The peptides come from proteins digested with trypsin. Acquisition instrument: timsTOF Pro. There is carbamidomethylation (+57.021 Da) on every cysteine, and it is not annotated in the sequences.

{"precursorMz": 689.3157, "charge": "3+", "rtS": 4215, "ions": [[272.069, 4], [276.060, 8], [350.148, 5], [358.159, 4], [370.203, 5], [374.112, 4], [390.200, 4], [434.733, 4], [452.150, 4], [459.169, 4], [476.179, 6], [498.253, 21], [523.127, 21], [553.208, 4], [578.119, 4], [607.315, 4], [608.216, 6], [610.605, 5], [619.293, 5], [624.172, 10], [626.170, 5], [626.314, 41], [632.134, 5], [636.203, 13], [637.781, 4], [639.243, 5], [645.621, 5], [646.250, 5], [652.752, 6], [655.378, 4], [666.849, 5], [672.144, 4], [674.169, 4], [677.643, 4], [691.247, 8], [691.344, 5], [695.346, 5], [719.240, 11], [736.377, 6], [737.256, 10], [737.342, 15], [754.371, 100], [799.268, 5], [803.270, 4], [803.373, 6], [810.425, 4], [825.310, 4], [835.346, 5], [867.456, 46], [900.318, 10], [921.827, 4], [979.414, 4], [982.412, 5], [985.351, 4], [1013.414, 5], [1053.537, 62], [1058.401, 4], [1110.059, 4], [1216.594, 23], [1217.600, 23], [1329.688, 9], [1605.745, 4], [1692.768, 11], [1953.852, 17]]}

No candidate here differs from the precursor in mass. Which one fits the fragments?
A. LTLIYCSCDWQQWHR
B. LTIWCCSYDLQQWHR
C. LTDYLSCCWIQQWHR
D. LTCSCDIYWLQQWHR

The peptide is LTCSCDIYWLQQWHR (D).

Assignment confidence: near certain
Marked peaks:
754.37	y5
1053.54	y7
867.46	y6
626.31	y4
1217.60	y8 isotope
1216.59	y8
498.25	y3
523.13	internal CSCD
737.34	y5-NH3
719.24	b6-H2O
737.26	b6
1329.69	y9
476.18	internal SCDI
350.15	internal YW
1013.41	b8